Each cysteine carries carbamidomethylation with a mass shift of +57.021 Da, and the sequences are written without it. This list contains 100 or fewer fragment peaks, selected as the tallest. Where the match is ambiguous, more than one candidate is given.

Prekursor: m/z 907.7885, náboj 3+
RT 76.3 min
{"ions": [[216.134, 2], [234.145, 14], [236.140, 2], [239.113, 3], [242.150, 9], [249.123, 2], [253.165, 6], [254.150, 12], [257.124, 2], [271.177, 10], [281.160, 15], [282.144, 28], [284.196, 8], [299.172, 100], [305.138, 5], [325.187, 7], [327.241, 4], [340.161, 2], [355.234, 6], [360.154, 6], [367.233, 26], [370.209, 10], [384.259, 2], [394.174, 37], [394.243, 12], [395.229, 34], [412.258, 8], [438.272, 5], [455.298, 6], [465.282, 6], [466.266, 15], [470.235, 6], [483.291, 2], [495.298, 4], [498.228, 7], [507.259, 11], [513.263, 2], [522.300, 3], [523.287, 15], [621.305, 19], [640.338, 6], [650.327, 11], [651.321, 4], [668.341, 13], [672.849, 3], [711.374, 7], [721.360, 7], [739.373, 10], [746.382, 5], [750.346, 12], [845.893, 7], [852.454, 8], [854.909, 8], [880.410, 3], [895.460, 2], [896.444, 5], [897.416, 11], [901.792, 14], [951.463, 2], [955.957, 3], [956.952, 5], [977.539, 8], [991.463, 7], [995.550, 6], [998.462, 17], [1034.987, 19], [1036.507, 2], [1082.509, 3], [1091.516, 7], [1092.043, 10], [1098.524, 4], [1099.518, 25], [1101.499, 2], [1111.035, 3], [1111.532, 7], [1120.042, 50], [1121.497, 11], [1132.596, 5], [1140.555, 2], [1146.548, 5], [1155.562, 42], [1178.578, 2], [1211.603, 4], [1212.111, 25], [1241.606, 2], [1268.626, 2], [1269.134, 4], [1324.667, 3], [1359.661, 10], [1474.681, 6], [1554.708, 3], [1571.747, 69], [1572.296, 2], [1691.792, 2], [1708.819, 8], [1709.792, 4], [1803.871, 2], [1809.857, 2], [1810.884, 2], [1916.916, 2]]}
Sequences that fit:
* QGILAGLSATTHPDFLTTFENLCSK - 99%
Modified residues: only the fixed ones; Chemical formula: C120H189N31O39S; Calculated mass: 2720.3480 Da; Backbone bonds with an ion: 21 of 24; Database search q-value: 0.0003; Residues the ladder does not order: Q1-G2, F15-L16, S24-K25
Peak annotations: 234.15 y2 | 394.17 y3 | 507.26 y4 | 621.31 y5 | 750.35 y6 | 897.42 y7 | 998.46 y8 | 1099.52 y9 | 1359.66 y11 | 1474.68 y12 | 1571.75 y13 | 1708.82 y14 | 854.91 y14^2 | 1809.86 y15 | 955.96 y16^2 | 991.46 y17^2 | 1034.99 y18^2 | 1091.52 y19^2 | 1120.04 y20^2 | 1155.56 y21^2 | 1212.11 y22^2 | 1268.63 y23^2 | 299.17 b3 | 412.26 b4 | 483.29 b5 | 216.13 y2-H2O | 1554.71 y13-NH3 | 1691.79 y14-NH3 | 845.89 y14-H2O^2 | 1082.51 y19-H2O^2 | 1111.04 y20-H2O^2 | 1111.53 y20-NH3^2 | 1146.55 y21-H2O^2 | 281.16 b3-H2O | 282.14 b3-NH3 | 394.24 b4-H2O | 395.23 b4-NH3 | 465.28 b5-H2O | 466.27 b5-NH3 | 522.30 b6-H2O | 523.29 b6-NH3 | 995.55 b11-H2O | 1132.60 b12-H2O | 672.85 b14-H2O^2 | 746.38 b15-H2O^2 | 271.18 a3 | 384.26 a4 | 455.30 a5 | 901.79 precursor-H2O^3 | 239.11 int TH | 242.15 int LAG | 249.12 int TF | 284.20 int GIL | 340.16 int TTH | 355.23 int GILA | 360.15 int PDF | 1269.13 y23^2 isotope

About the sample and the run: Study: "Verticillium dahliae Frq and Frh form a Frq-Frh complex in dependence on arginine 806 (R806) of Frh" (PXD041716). This one is from Verticillium dahliae JR2. Sample details: strain: JR2; material: mycelium; medium: simulated xylem medium (liquid); time: 2 days. Digestion of the proteins employed trypsin. The mass spectrometer used was Q Exactive HF, with HCD as the fragmentation method.